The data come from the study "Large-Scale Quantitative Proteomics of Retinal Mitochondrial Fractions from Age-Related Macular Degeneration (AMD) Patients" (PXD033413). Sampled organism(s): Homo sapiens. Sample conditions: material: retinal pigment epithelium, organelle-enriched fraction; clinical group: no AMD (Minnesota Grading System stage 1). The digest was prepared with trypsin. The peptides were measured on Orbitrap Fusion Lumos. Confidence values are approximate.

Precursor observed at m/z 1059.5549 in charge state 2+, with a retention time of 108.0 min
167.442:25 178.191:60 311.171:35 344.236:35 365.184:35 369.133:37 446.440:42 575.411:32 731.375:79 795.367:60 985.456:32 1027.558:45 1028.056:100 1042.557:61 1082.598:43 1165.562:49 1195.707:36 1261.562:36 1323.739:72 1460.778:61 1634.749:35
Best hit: KGPNVVGPYGLLQPFADAM[Oxidation]K
Assignment confidence: tentative, 60%
Observed mass: 2117.095 Da
Assigned peaks: 365.184: y3; 795.367: y7; 1082.598: b11; 1323.739: b13; 731.375: y7-64; 1027.558: parent-64^2+; 311.171: int. PNV; 1028.056: parent-64^2+ iso1